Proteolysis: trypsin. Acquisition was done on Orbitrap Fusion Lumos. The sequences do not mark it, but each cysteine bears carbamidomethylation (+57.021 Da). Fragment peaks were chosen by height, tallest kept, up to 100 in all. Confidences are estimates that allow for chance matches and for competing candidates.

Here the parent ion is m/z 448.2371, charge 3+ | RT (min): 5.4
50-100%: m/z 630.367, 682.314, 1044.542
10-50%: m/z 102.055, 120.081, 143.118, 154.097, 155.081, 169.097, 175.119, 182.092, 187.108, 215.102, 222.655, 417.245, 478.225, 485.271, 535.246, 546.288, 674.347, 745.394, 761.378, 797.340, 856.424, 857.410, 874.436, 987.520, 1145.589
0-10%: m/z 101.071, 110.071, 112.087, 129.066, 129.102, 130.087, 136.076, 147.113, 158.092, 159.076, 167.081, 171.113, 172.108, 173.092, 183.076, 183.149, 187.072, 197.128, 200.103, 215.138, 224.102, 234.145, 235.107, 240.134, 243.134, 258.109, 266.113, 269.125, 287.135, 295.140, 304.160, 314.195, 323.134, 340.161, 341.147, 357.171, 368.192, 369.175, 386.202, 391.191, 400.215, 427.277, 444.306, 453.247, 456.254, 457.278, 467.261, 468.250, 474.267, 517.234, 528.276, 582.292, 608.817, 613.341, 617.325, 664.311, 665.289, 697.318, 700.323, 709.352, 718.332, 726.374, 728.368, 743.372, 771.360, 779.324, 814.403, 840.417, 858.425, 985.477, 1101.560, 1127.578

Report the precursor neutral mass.
1341.689 Da. Working: subtract the proton mass 1.00728 from the m/z, then multiply by 3.

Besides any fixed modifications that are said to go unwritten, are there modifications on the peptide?
Negative.

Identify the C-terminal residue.
Arginine, symbol R.

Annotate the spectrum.
ion	m/z
y1	175.12
y2	304.16
y3	417.25
y4	546.29
y5	617.33
y6	674.35
y7	761.38
y8	858.43
b3	386.20
b4	485.27
b7	726.37
y1-NH3	158.09
y2-NH3	287.14
y3-NH3	400.22
y4-H2O	528.28
y7-H2O	743.37
y8-H2O	840.42
b2-H2O	240.13
b3-H2O	368.19
b3-NH3	369.18
b4-H2O	467.26
b7-NH3	709.35
a4	457.28
immonium Q	101.07
immonium E	102.06
immonium R-NH3	112.09

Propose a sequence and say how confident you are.
KEQVPSGAELER
Confidence in the match: 99%
Close rivals: none in contention
Probable second peptide in the scan: VDFGSSER, 2+, precursor 448.71. Ions: b2 215.10, y3 391.19, y4 478.23, y5 535.25, y6 682.31, y7 797.34